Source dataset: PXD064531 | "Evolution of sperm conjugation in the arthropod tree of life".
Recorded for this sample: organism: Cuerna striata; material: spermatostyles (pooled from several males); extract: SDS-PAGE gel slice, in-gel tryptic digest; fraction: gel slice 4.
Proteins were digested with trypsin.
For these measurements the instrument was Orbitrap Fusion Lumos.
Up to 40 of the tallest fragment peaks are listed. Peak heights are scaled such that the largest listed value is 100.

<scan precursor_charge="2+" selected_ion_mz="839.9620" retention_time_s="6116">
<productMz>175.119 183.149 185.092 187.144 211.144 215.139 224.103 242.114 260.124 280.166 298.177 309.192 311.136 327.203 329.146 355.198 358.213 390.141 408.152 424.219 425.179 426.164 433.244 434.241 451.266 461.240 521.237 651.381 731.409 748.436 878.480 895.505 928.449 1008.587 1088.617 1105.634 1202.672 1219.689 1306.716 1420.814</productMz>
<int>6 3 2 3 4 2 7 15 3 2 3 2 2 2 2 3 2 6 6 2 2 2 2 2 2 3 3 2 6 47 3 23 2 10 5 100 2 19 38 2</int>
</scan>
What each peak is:
| m/z | ion |
|---|---|
| 175.119 | y1 |
| 451.266 | y3 |
| 651.381 | y5 |
| 748.436 | y6 |
| 895.505 | y7 |
| 1008.587 | y8 |
| 1105.634 | y9 |
| 1219.689 | y10 |
| 1306.716 | y11 |
| 260.124 | b3 |
| 434.241 | y3-NH3 |
| 731.409 | y6-NH3 |
| 878.480 | y7-NH3 |
| 1088.617 | y9-NH3 |
| 242.114 | b3-H2O |
| 355.198 | b4-H2O |
| 183.149 | PL-CO internal |
| 185.092 | PS internal |
| 187.144 | TI-CO internal |
| 211.144 | PL internal |
| 215.139 | TI internal |
| 280.166 | PSL-H2O internal |
| 298.177 | PSL internal |
| 358.213 | PLF internal |
| 461.240 | PSLY internal |
Proposed sequence: GTTISNPLFPSLYLR
Confidence: high
Monoisotopic mass: 1677.9090 Da
Mass error: +0.3 ppm
Share of listed intensity explained: 88%
From protein: Cytosol aminopeptidase (g.14109, A0A1B6FE83)
Position in protein: 493-507
Precursor neutral mass: 1677.909 Da
Order taken from the database: G1-T3, S11-L12, Y13-L14